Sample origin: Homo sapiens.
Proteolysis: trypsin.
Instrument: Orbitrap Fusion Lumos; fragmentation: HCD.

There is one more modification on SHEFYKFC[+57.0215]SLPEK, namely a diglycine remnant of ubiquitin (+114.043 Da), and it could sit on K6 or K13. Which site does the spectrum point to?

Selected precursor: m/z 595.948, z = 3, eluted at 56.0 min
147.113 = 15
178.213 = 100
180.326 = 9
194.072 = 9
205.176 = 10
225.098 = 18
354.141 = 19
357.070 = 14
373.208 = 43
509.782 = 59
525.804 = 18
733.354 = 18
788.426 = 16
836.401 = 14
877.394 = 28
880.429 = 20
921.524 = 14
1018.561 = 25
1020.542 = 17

So it is K6: SHEFYK[+114.0429]FC[+57.0215]SLPEK. The signal assigned to y3 at 373.208, y6 at 733.354 and y7 at 880.429 is compatible with K6 and not with K13.

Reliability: 99%
Identified fragments:
y1 +K	147.113
y3 +PE	373.208
y6 +C[+57.0215]SL	733.354
y7 +F	880.429
b2 +SH	225.098
b3 +E	354.141